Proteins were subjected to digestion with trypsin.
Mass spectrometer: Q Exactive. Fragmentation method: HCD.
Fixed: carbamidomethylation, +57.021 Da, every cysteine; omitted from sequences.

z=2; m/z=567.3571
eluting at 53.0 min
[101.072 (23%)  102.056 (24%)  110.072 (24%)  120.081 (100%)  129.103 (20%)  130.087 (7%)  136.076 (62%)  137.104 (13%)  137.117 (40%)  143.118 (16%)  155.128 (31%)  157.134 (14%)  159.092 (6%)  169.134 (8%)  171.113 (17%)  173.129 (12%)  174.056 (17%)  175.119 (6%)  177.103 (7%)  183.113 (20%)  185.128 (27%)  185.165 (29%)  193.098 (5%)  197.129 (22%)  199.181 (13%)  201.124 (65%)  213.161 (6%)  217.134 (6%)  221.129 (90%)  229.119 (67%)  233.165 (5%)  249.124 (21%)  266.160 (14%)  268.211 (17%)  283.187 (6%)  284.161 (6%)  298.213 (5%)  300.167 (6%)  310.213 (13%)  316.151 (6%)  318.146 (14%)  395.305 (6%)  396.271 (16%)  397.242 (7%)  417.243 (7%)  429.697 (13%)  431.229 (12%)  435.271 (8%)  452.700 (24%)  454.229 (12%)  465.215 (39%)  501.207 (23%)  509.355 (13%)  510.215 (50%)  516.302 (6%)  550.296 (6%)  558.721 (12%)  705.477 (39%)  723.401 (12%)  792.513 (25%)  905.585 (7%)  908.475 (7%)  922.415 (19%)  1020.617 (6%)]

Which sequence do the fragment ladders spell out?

The precursor m/z of 567.3571 at charge 2+ translates to a neutral mass of 1132.700 Da.

In the y series, reading runs from the C-terminus and begins at water plus a proton (19.018):
y1 155.128: +136.110 = K(+8.01)
y2 283.187: +128.059 = Q
y3 396.271: +113.084 = L/I
y4 509.355: +113.084 = L/I
y6 705.477: +196.122 = a gap consistent with P + V
y7 792.513: +87.036 = S
y8 905.585: +113.072 = L/I
y9 1020.617: +115.032 = D
Whole peptide (MH+) minus the last y ion: 113.09 = L/I

These steps get as far as LDLS[196.122]LLQK(+8.01), leaving the gaps open. L = Leu or Ile.

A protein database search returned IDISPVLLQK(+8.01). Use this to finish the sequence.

196.122 = PV (calculated 196.121)
Total: 1132.695 Da calculated, 1132.700 Da from the precursor.

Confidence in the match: 99%
Labelled peaks: 101.072 is imm(Q), 137.117 is y1-H2O, 155.128 is y1, 201.124 is a2, 229.119 is b2, 266.160 is y2-NH3, 283.187 is y2, 284.161 is int. SPV, 310.213 is int. PVL, 316.151 is int. DIS, 396.271 is y3, 397.242 is int. ISPV, 509.355 is y4, 705.477 is y6, 792.513 is y7, 905.585 is y8, 1020.617 is y9